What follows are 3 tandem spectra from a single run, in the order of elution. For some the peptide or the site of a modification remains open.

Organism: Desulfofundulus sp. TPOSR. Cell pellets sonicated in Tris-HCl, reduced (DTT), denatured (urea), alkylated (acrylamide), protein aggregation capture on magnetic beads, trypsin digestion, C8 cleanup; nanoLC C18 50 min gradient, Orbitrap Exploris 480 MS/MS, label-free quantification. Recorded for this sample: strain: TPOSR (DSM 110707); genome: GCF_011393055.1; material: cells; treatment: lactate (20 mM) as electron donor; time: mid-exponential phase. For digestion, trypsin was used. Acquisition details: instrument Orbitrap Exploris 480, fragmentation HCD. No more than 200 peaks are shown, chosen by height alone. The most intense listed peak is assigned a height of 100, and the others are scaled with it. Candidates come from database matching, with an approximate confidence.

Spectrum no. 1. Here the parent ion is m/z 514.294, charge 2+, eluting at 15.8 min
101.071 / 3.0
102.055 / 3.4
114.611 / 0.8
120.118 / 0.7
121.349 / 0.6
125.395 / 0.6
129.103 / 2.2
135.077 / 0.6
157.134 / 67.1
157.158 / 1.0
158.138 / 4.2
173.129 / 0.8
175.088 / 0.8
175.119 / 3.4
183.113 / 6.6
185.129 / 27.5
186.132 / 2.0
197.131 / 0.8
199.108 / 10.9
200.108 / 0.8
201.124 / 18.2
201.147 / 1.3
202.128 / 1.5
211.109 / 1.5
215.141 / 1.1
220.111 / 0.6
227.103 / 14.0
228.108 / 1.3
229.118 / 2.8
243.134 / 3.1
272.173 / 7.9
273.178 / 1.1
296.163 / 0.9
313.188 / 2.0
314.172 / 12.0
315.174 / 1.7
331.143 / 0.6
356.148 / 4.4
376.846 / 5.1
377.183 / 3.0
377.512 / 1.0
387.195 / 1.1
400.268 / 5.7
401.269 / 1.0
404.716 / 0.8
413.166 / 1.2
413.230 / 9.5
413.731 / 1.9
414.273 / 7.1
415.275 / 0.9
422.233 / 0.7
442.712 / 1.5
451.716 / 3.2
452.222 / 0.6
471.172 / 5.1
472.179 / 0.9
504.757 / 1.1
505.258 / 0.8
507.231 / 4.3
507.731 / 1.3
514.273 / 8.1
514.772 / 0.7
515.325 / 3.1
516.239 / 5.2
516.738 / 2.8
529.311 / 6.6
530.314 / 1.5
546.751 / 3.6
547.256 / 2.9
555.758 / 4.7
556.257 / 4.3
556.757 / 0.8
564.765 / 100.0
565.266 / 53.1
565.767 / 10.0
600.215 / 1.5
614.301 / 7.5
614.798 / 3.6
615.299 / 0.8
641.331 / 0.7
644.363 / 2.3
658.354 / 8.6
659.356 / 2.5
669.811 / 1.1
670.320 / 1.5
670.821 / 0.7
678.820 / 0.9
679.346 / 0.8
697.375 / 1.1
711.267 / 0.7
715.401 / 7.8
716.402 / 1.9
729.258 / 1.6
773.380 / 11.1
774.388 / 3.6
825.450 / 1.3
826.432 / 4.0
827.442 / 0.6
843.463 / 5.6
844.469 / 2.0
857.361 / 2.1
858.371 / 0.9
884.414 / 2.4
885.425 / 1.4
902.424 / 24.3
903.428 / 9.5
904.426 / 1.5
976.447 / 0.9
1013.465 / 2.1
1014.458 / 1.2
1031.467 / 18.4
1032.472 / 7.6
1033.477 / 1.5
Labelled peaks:
y4 414.27
y6 +ET 644.36
y7 +A 715.40
y8 +Q 843.46
y8^2 422.23
b2 +AI 185.13
b3 +Q 313.19
y1-H2O 129.10
y6-NH3^2 314.17
y8-H2O 825.45
y8-NH3 826.43
y8-H2O^2 413.23
b3-NH3 296.16
a2 157.13
immonium Q 101.07
immonium E 102.06
a2+i 158.14
b2+i 186.13
y8-H2O^2+i 413.73
y4+i 415.28
y7+i 716.40
y8-NH3+i 827.44
y8+i 844.47
Assignment: AIQAETPGLK 75%; or other 25%
Likely co-fragmented peptide: AIEVPEEDEEKPR (3+, m/z 514.26): y1 175.12, y2 272.17, y3 400.27, y4 529.31, y5 658.35, y6 773.38, y7 902.42, y8 1031.47

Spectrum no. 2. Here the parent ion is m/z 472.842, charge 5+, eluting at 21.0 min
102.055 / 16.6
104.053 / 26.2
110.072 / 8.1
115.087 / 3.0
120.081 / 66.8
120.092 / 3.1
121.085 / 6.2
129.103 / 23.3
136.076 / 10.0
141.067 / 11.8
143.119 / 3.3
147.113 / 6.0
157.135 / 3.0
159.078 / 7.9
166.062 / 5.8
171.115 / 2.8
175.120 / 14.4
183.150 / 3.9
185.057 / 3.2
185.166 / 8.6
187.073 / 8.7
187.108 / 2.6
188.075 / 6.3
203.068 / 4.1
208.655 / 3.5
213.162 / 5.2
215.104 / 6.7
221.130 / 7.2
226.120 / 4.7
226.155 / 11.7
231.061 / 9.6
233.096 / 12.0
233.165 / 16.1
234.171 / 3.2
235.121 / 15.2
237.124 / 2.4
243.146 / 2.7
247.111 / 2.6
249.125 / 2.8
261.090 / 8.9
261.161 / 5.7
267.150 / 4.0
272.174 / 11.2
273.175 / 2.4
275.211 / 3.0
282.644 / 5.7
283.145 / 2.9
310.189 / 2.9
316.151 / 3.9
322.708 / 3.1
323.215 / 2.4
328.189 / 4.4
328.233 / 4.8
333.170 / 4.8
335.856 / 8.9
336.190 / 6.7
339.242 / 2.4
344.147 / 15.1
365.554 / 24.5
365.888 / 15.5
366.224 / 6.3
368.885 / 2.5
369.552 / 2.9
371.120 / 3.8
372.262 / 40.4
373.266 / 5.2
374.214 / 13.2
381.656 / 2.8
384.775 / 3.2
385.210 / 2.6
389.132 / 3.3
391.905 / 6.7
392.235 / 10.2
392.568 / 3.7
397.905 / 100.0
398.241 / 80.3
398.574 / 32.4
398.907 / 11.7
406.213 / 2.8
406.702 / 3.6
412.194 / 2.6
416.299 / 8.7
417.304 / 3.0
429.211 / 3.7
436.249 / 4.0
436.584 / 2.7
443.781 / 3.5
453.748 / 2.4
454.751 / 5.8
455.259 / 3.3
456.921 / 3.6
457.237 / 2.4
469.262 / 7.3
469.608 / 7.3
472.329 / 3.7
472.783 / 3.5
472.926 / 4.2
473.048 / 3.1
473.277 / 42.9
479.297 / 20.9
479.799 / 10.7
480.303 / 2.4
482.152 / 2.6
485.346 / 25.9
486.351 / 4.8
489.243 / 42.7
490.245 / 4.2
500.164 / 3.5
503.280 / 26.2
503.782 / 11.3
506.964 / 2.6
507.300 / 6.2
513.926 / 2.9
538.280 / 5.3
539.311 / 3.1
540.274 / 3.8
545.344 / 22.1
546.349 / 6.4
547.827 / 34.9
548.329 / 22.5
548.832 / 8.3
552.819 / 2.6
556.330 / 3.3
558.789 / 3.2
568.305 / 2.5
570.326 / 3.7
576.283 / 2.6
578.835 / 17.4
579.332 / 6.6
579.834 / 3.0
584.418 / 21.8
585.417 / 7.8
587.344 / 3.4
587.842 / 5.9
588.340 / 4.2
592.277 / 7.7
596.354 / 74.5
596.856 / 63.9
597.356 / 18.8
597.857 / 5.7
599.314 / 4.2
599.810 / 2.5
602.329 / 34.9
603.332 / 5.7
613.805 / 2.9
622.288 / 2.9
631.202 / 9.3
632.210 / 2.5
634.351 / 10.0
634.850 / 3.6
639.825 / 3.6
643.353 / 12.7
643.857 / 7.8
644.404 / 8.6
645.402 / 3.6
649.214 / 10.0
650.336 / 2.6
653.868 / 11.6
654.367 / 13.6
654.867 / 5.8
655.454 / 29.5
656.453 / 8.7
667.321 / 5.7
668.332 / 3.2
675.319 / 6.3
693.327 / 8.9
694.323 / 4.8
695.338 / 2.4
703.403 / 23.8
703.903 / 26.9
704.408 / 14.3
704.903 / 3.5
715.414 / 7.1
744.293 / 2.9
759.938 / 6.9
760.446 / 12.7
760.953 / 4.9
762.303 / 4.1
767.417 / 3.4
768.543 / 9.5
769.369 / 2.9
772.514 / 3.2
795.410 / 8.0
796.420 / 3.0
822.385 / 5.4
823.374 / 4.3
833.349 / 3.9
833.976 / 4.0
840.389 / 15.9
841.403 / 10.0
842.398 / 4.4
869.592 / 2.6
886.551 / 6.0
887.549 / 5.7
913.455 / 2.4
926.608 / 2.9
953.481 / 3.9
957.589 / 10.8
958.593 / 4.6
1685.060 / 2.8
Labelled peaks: no ion series assigned
Assignment: unassigned

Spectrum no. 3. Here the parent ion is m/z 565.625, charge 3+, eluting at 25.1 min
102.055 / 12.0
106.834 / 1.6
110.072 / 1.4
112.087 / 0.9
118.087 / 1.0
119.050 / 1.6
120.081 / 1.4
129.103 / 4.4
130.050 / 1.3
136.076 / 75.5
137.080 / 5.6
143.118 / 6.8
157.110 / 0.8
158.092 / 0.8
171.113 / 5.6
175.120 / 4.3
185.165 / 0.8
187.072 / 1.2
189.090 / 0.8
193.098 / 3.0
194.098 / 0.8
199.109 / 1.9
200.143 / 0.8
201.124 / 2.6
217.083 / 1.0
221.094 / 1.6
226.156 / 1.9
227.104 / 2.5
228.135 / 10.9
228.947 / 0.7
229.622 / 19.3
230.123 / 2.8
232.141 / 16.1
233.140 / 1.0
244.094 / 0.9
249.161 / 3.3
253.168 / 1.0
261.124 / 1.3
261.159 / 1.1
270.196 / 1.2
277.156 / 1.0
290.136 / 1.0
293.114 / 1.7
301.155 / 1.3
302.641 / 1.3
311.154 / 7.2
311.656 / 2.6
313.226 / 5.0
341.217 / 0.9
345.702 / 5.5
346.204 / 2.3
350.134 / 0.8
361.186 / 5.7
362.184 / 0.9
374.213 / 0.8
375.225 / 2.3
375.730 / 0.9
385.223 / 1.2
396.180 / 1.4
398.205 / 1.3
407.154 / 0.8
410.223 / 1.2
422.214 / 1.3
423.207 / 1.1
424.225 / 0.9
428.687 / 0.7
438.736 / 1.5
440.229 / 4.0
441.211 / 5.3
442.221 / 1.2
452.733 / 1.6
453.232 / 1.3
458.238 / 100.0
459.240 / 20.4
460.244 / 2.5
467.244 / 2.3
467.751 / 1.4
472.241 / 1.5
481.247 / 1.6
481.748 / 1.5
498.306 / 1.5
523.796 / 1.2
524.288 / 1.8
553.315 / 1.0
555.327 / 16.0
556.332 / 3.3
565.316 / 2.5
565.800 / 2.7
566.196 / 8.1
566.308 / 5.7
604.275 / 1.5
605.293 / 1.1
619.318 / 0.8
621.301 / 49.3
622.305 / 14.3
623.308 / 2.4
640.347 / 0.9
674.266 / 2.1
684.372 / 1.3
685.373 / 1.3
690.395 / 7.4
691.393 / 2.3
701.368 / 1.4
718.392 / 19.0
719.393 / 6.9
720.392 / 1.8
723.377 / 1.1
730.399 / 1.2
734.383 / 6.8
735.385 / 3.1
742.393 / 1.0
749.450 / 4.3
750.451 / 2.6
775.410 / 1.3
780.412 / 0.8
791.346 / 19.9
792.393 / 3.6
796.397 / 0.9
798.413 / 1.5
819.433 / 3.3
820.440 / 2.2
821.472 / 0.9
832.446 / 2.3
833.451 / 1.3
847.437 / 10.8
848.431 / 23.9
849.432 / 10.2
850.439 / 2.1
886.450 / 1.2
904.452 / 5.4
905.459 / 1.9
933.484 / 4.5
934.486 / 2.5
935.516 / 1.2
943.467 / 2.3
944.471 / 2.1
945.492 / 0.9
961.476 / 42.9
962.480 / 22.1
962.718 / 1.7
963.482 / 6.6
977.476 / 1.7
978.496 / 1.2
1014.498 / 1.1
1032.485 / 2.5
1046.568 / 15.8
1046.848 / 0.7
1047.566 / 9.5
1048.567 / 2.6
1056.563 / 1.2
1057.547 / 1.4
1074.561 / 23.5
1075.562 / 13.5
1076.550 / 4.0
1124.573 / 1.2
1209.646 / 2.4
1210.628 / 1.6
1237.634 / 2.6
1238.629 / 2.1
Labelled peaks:
y1 +R 175.12
y2 +G 232.14
y3 +E 361.19
y4 +P 458.24
y4^2 229.62
y5 +Y 621.30
y5^2 311.15
y6 +L 734.38
y8 +GG 848.43
b7 847.44
b8 +G 904.45
b8^2 452.73
b9 +G 961.48
b10 +L 1074.56
b11 +Y 1237.63
b11^2 619.32
y1-H2O 157.11
y1-NH3 158.09
y4-H2O 440.23
y4-NH3 441.21
y5-NH3 604.28
y5-NH3^2 302.64
b9-H2O 943.47
a7 819.43
internal LG 171.11
internal EG 187.07
internal GY-CO 193.10
internal PE-CO 199.11
internal GY 221.09
internal PE 227.10
internal GGL 228.14
internal LY-CO 249.16
internal YP 261.12
internal LY 277.16
immonium E 102.06
immonium R-NH3 112.09
immonium Y 136.08
immonium K(ac) 143.12
immonium Y+i 137.08
y4^2+i 230.12
y5^2+i 311.66
b8^2+i 453.23
y4+i 459.24
y4+2i 460.24
y5+i 622.31
y5+2i 623.31
y6+i 735.39
a7+i 820.44
y8+i 849.43
y8+2i 850.44
b8+i 905.46
b9-H2O+i 944.47
b9+i 962.48
b9+2i 963.48
b10+i 1075.56
b11+i 1238.63
Assignment: LK[+42.0106]DLGYDGGLYPEGR 65%; or [+42.0106]-LKDLGYDGGLYPEGR 25%
Localization is not certain.